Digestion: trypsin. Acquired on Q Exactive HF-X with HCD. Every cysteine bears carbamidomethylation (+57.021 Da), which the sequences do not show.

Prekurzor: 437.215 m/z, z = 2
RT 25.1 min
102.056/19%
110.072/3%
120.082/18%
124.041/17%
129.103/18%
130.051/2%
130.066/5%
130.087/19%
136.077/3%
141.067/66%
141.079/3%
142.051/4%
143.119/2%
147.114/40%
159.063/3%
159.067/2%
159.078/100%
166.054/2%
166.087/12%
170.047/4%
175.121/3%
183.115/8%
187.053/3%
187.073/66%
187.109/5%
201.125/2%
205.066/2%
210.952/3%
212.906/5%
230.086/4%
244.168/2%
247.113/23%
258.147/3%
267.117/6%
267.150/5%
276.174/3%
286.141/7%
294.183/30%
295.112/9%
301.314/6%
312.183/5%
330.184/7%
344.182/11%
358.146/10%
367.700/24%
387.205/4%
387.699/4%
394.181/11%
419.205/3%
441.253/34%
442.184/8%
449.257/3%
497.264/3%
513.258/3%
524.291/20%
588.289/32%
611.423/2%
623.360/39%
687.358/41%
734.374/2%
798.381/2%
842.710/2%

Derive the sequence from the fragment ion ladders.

Precursor m/z = 437.215, charge = 2+, neutral mass = 872.415 Da.

y series from the C-terminal end, starting value H2O + H+ (19.018):
y1 147.114: +128.096 = K
y2 294.183: +147.069 = F
y3 441.253: +147.070 = F
y4 588.289: +147.036 = M(+15.99)
y5 687.358: +99.069 = V
Remaining mass between the last y ion and MH+: 186.06 = a gap that may be W, or A + D, or E + G (this step gives no order)

Reading the b ions from the N-terminus, with a proton (1.007) as the start:
b ion 187.073: +186.066 = a gap that may be W, or A + D, or E + G (this step gives no order)
b ion 286.141: +99.068 = V

Reading, N- to C-terminus: <186.066>VM[Oxidation]FFK (unresolved stretches are given as masses).

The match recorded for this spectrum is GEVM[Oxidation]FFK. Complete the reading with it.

186.066: GE, 186.064 by calculation
Peptide mass: 872.410 Da (calculated).

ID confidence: 99%
Matched peaks:
y1 147.114
y2 294.183
y3 441.253
y4 588.289
y5 687.358
y5++ 344.182
b2 187.073
b3 286.141
y1-H2O 129.103
y1-NH3 130.087
y2-H2O 276.174
y4-CH4SO 524.291
y5-CH4SO 623.360
y5-CH4SO++ 312.183
a2 159.078
a3 258.147
internal VM[Oxidation] 247.113
internal M[Oxidation]F-CO 267.117
internal M[Oxidation]F 295.112
internal VM[Oxidation]F 394.181
internal M[Oxidation]FF 442.184
imm. E 102.056
imm. F 120.082